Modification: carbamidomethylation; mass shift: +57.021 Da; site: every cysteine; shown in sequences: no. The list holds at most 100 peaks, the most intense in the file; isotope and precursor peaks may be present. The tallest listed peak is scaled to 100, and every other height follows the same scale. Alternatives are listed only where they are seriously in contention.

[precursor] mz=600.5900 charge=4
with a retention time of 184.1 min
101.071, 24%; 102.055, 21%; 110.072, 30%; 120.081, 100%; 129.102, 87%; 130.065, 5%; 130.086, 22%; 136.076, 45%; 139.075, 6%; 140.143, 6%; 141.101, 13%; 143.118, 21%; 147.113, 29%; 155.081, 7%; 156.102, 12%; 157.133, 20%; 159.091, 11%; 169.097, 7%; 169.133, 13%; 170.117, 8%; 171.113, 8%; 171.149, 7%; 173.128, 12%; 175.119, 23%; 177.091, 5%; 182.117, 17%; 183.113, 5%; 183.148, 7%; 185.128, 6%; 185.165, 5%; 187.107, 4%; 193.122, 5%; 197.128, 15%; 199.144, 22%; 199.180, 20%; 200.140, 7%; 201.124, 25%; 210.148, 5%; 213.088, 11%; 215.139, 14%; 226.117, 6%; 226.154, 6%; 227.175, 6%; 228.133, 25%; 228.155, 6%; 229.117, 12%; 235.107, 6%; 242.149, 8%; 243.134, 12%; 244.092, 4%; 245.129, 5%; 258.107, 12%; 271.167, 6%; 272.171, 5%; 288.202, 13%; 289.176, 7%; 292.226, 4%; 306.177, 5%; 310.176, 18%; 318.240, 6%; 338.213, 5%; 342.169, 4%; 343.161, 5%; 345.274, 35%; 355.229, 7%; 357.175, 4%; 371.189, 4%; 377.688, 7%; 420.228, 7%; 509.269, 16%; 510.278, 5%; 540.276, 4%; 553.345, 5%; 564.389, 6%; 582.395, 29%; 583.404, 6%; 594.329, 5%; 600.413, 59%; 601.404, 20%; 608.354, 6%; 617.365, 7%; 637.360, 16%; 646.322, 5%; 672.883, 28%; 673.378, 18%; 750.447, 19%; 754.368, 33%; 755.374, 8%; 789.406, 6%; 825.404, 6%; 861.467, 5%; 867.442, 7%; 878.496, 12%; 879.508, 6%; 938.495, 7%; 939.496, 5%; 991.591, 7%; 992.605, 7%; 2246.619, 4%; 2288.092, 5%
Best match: APKDQVDIAVQELLQLKAQYK via the M+1 peak
Conf.: probable
Other possibilities: none
PTMs: none
Theoretical neutral mass: 2397.3268 Da
Share of listed intensity explained: 37%
Backbone bonds with an ion: 13 of 20
Source protein: Bifunctional glutamate/proline--tRNA ligase (EPRS1, P07814)
Protein positions: 923-943
Measured neutral mass: 2398.331 Da (M+1 peak)
Order taken from the database: A1-P2, K3-Q5, V6-D7, V10-Q11, E12-L13, A18-Q19
Peak annotations: 129.102 y1-H2O | 136.076 immonium Y | 754.368 b7 | 147.113 y1 | 672.883 y11-NH3(2+) | 101.071 immonium Q | 130.086 y1-NH3 | 102.055 immonium E | 750.447 y6 | 310.176 y2 | 673.378 y11-NH3(2+) isotope | 509.269 y4 | 637.360 y5 | 141.101 a2 | 878.496 y7 | 755.374 b7 isotope | 377.688 b7(2+) | 867.442 b8 | 355.229 int(LLQ) | 617.365 y10(2+) | 991.591 y8 | 169.097 b2 | 938.495 b9 | 608.354 y10-H2O(2+) | 939.496 b9 isotope | 861.467 y7-NH3 | 343.161 int(DQV) | 371.189 int(QEL) | 540.276 b5 | 357.175 int(VQE)

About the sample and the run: The biological material was derived from Homo sapiens. Recorded for this sample: material: peripheral blood mononuclear cells; treatment: untreated control; extract: nuclear proteins; method: Q Exactive LC-MS/MS. Digest: trypsin. Fragment ions were generated by HCD.